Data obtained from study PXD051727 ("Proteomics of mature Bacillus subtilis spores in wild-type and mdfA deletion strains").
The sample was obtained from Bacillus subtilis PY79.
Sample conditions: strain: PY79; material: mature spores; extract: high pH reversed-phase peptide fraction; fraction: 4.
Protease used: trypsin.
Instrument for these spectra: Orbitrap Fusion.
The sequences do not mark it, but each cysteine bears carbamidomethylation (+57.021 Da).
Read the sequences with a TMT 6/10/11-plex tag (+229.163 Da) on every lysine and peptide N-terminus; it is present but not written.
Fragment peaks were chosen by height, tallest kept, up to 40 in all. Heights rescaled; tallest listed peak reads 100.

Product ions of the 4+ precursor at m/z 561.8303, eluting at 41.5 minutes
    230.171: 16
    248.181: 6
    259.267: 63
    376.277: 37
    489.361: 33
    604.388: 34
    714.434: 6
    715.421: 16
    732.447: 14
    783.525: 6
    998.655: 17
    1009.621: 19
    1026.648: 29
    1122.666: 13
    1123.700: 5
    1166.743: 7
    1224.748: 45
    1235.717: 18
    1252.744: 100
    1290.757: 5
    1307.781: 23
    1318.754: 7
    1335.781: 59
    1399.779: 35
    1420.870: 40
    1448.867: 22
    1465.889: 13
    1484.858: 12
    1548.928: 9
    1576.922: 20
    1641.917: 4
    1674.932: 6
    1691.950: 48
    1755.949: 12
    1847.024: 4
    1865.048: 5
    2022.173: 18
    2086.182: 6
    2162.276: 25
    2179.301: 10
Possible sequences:
1) GRKPEPEM(+15.99)LQDLK 99%
Mods: oxidation on M8
Share of listed intensity explained: 68%
Bond coverage: 8 of 12
From protein: Coproporphyrin III ferrochelatase (cpfC, P32396)
Protein's organism: Bacillus subtilis
Residues whose order the peaks leave open: G1-E5
Fragment ions: y(1) 376.277 | y(2) 489.361 | y(3) 604.388 | y(4) 732.447 | b(5) 1026.648 | b(6) 1123.700 | b(7) 1252.744 | b(8) 1399.779 | b(11) 1755.949 | y(4)-H2O 714.434 | y(4)-NH3 715.421 | b(3)-NH3 783.525 | b(5)-NH3 1009.621 | b(7)-NH3 1235.717 | b(8)-CH4SO 1335.781 | b(9)-CH4SO 1448.867 | b(10)-CH4SO 1576.922 | b(11)-CH4SO 1691.950 | a(5) 998.655 | a(7) 1224.748 | cleaved tag 230.171